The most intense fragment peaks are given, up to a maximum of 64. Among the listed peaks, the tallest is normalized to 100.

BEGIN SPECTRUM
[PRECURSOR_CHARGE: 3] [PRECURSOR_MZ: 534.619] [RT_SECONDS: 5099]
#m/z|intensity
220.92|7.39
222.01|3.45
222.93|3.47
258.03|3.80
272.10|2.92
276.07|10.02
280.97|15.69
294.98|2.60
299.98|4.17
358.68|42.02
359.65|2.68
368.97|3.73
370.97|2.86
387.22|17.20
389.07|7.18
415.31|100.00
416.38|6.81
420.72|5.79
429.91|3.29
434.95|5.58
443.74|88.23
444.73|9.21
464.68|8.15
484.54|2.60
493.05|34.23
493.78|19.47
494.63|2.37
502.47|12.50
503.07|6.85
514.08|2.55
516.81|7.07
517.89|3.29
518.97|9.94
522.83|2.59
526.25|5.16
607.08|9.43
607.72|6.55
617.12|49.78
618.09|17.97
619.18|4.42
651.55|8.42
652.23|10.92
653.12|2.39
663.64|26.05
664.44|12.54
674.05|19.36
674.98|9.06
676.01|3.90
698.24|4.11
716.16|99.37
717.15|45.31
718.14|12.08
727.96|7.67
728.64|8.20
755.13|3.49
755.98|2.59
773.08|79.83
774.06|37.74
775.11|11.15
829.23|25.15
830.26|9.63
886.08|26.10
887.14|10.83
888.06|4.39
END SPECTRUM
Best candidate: WIGDSDVIVDLLEK, 99%
PTMs: none
Molecular formula: C73H116N16O24
Bonds covered: 8 of 13
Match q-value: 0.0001
Observed mass: 1600.835 Da
Labelled peaks: 276.07 (y2); 299.98 (b2); 358.68 (y6(2+)); 370.97 (y3-H2O); 387.22 (b7(2+)); 389.07 (y3); 415.31 (y7(2+)); 443.74 (b8(2+)); 464.68 (y8(2+)); 493.05 (b9(2+)); 607.08 (b11(2+)); 617.12 (y5); 618.09 (y5 iso1); 652.23 (y12(2+)); 663.64 (b12(2+)); 674.05 (b6); 674.98 (b6 iso1); 698.24 (y6-H2O); 716.16 (y6); 717.15 (y6 iso1); 728.64 (b13(2+)); 755.13 (b7-H2O); 773.08 (b7); 774.06 (b7 iso1); 829.23 (y7); 830.26 (y7 iso1); 886.08 (b8); 887.14 (b8 iso1)

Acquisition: Enzyme: trypsin. Fragmentation = CID. Fragment tolerance: 0.5 m/z.